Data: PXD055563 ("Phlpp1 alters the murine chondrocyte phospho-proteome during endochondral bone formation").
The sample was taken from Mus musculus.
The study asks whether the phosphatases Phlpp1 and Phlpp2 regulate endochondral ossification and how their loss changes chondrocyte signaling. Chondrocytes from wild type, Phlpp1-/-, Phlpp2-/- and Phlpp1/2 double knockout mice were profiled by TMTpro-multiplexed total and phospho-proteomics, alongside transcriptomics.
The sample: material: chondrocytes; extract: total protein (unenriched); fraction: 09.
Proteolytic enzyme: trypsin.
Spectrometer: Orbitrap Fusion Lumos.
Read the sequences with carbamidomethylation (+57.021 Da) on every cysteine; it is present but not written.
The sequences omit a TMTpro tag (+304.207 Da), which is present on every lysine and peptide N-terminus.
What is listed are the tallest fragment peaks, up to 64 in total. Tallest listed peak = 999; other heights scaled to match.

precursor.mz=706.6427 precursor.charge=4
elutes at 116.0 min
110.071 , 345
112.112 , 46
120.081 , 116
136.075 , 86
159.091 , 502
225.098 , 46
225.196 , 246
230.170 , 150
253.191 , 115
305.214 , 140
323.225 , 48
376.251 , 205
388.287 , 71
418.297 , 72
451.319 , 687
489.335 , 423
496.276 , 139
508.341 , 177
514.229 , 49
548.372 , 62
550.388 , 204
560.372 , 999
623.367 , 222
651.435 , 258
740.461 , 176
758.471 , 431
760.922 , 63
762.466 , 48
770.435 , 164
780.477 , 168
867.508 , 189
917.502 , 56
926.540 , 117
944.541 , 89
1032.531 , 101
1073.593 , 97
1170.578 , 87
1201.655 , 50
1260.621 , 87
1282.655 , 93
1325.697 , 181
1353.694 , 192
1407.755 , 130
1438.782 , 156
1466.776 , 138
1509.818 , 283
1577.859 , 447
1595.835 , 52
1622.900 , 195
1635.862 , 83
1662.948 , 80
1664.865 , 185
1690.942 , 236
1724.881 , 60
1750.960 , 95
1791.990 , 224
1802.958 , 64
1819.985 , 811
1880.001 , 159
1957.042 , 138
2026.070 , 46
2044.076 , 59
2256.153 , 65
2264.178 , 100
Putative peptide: unknown